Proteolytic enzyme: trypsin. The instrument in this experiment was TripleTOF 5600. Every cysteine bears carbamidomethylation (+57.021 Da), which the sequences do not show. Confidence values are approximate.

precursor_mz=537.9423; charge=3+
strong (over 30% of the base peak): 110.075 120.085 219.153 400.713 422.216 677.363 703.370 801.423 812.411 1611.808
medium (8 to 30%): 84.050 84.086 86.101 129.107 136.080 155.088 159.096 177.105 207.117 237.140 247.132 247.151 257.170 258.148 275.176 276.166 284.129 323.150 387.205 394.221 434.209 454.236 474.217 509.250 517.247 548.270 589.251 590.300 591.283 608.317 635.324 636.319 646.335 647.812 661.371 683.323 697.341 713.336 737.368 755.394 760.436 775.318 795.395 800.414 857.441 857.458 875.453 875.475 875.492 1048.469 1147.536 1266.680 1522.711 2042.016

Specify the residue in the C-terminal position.
K = lysine.

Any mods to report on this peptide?
No, none to report.

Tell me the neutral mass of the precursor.
1610.805 Da, found by subtracting 1.00728 from the m/z and multiplying the difference by 3.

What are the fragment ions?
y2+: 275.176
y5+: 646.335
y6+: 703.370
y7+: 800.414
y7++: 400.713
y8+: 857.441
b4+: 422.216
b6+: 608.317
b7+: 755.394
b8+: 812.411
b11++: 548.270
y2-NH3+: 258.148
b6-H2O+: 590.300
b6-NH3+: 591.283
b7-H2O+: 737.368
b8-NH3+: 795.395
a4+: 394.221
internal NAH: 323.150

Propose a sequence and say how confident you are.
VNAHVSFGPGEIEQK
Reliability: 0.99

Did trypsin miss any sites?
There are none.